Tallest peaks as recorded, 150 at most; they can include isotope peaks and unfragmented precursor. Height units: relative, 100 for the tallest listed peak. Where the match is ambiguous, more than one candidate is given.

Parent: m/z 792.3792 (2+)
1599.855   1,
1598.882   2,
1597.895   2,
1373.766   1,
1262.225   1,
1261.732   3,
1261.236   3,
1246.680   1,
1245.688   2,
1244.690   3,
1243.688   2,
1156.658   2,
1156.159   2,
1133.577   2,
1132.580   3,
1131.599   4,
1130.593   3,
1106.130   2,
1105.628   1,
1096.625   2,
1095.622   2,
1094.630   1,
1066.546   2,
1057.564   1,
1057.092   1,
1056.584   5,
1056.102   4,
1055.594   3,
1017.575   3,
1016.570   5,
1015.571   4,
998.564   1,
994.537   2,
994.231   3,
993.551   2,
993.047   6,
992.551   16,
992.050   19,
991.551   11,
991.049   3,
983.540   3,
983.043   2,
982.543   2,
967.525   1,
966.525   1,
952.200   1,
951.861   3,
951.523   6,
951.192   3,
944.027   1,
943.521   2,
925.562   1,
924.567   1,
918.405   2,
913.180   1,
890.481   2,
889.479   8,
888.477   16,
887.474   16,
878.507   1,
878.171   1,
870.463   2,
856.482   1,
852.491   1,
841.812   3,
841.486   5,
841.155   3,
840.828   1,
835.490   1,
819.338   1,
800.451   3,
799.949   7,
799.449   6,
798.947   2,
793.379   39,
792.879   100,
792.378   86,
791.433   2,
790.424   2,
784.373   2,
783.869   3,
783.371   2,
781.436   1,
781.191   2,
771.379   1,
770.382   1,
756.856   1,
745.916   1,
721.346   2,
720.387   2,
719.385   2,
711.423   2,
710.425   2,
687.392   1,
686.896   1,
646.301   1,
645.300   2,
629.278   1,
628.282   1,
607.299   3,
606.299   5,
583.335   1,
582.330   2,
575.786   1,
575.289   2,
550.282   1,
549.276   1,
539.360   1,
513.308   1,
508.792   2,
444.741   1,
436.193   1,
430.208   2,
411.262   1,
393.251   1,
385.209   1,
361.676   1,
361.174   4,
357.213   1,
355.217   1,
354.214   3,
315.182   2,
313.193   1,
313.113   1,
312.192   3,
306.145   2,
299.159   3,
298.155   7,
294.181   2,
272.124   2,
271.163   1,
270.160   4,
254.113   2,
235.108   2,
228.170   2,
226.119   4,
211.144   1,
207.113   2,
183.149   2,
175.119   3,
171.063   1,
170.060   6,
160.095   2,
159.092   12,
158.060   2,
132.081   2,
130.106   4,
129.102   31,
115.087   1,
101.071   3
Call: SFAETLVDREC[+71.0371]SR (confidence 40%) / other (confidence 60%)
Ions assigned:
y_1: 175.119
a_2: 207.113
b_2: 235.108
b_3: 306.145
y_3: 436.193
y_9²⁺: 575.289
y_9²⁺ isotope: 575.786
y_5: 721.346
parent-H2O²⁺: 783.371
parent-NH3²⁺: 783.869
parent-NH3²⁺ isotope: 784.373
parent²⁺: 792.378
parent²⁺ isotope: 792.879
parent²⁺ 2nd isotope: 793.379
y_6-NH3: 819.338
y_7-NH3: 918.405

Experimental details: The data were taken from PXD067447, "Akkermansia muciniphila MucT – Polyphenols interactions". The sample was taken from Akkermansia muciniphila ATCC BAA-835. Conditions of this sample: strain: MucT (ATCC BAA-835); material: cells; medium: basal medium; treatment: vehicle control; time: 12 h. Protease used: trypsin. Tandem mass spectra were obtained on Orbitrap Exploris 480 by means of HCD fragmentation.